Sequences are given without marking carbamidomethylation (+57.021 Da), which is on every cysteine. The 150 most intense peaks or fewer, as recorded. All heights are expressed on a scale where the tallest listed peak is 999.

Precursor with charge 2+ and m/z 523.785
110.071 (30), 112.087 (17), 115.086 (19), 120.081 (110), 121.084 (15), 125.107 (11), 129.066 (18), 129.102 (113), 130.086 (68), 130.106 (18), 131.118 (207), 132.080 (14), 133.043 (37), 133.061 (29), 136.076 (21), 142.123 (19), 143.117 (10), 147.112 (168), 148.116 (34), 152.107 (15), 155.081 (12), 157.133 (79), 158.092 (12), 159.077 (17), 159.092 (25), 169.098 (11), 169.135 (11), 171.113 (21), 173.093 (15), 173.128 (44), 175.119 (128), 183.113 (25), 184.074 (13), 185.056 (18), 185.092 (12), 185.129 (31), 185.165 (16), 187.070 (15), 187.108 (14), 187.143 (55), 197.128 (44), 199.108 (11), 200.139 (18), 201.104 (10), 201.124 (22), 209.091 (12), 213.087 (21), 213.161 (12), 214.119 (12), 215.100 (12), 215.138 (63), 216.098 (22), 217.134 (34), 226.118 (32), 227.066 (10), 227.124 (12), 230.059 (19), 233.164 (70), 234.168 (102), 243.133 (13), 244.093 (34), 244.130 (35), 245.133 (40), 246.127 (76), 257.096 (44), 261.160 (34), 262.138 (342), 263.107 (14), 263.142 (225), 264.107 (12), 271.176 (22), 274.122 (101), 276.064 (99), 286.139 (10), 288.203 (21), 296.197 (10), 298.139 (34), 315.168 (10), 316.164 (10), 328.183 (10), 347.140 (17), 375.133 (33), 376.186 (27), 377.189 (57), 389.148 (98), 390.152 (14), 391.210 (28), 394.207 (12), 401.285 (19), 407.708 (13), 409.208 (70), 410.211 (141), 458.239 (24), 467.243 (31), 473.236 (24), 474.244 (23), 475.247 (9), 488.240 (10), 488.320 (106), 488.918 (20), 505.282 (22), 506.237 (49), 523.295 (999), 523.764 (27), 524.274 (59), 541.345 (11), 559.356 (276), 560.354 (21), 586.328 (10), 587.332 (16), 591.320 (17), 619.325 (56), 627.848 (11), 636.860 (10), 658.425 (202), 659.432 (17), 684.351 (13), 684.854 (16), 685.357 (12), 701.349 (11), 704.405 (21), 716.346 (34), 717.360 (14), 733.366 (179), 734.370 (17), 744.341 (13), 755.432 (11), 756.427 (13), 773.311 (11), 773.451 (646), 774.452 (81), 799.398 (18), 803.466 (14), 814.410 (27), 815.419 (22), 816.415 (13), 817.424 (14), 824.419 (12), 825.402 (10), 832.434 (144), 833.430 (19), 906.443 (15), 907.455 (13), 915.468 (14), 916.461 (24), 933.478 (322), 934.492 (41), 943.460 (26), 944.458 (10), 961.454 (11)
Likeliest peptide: LCDVASLLR
Confidence in the match: high
Modifications: only the fixed ones
Chemical formula: C44H79N13O14S
Theoretical neutral mass: 1045.5590 Da
Share of listed intensity explained: 31%
Species: Mus musculus
Measured neutral mass: 1045.555 Da
Identified fragments:
- 175.119: y1
- 288.203: y2
- 401.285: y3
- 488.320: y4
- 559.356: y5
- 658.425: y6
- 773.451: y7
- 933.478: y8
- 467.243: y8++
- 274.122: b2
- 389.148: b3
- 158.092: y1-NH3
- 271.176: y2-NH3
- 541.345: y5-H2O
- 755.432: y7-H2O
- 756.427: y7-NH3
- 915.468: y8-H2O
- 916.461: y8-NH3
- 458.239: y8-H2O++
- 246.127: a2
- 286.139: int. DVA
- 375.133: int. CDV
- 112.087: R-NH3 immonium
- 133.043: C(cam) immonium
- 390.152: b3 iso1
- 560.354: y5 iso1
- 659.432: y6 iso1
- 774.452: y7 iso1

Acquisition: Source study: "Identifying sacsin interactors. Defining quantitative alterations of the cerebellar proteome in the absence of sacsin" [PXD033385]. The study's record names Homo sapiens and Mus musculus. Recorded for this sample: strain: C57BL/6; material: cerebellum; genotype: Sacs knockout; extract: whole tissue lysate (8 M urea); method: Orbitrap Exploris 480. Proteolytic enzyme: trypsin. The peptide ions were fragmented by HCD.